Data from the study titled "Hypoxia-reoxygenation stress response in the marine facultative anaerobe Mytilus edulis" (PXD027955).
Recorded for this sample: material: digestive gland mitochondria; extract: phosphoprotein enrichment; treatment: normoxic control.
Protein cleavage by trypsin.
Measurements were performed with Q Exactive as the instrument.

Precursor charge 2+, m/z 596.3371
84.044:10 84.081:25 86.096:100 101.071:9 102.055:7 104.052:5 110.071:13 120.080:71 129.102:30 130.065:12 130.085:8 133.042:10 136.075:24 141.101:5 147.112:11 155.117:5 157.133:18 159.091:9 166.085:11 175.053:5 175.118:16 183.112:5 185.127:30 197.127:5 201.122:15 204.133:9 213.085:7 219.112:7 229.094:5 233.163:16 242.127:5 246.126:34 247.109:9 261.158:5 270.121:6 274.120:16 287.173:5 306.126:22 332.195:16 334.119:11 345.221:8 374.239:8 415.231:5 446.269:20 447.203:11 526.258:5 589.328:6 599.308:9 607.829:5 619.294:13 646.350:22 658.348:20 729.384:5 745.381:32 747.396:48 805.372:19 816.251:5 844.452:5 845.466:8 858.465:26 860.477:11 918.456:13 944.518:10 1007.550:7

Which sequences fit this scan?
IAFITGGGTGLGK, probability 99%

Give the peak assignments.
- 147.112: y1
- 204.133: y2
- 374.239: y4
- 589.328: y7
- 646.350: y8
- 747.396: y9
- 860.477: y10
- 1007.550: y11
- 185.127: b2
- 332.195: b3
- 129.102: y1-18
- 130.085: y1-17
- 729.384: y9-18
- 157.133: a2
- 84.081: immonium K-17
- 86.096: immonium L/I
- 120.080: immonium F

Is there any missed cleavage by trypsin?
No missed cleavages.

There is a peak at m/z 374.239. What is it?
m/z 374.239 corresponds to y4, i.e. the last 4 residues (GLGK), charge 1+.